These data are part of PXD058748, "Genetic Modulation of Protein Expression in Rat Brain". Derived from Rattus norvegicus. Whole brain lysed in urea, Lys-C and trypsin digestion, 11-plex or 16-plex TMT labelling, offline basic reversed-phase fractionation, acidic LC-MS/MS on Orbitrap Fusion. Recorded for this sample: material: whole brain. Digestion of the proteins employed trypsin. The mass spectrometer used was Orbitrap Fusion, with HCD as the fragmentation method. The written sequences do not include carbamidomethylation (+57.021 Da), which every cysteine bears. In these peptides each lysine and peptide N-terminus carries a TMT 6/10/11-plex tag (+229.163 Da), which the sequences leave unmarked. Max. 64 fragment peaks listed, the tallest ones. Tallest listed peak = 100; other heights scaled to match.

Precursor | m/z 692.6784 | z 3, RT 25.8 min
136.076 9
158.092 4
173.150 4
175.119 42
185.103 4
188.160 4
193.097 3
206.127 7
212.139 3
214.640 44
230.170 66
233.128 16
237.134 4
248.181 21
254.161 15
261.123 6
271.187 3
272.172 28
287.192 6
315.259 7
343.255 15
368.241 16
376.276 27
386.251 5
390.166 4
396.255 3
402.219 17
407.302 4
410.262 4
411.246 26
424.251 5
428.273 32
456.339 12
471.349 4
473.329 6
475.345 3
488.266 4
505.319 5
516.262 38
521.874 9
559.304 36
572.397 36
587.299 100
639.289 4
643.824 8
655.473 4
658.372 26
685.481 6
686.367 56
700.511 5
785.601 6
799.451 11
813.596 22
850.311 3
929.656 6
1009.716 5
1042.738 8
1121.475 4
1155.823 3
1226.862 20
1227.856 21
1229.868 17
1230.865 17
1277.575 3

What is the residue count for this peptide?
It contains 16 residues.

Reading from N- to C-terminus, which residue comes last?
Arginine, symbol R.

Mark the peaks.
587.299 -> b(4) | 230.170 -> tag ion | 686.367 -> b(5) | 214.640 -> y(3)++ | 175.119 -> y(1) | 516.262 -> b(3) | 559.304 -> a(4) | 428.273 -> y(3) | 411.246 -> y(3)-NH3 | 658.372 -> a(5) | 402.219 -> b(2) | 233.128 -> int PY-CO | 254.161 -> int PR | 799.451 -> b(6) | 136.076 -> Imm-Y | 206.127 -> y(3)-NH3++ | 261.123 -> int PY | 287.192 -> b(1) | 390.166 -> int PYE | 410.262 -> y(3)-H2O | 639.289 -> y(10)++ | 488.266 -> a(3) | 158.092 -> y(1)-NH3 | 1277.575 -> y(10)

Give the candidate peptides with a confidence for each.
{"GDNAVIPYETDEDPRR": "99%"}

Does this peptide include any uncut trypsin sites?
1 left uncut: after R15.

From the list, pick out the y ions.
y1, y3 and y10.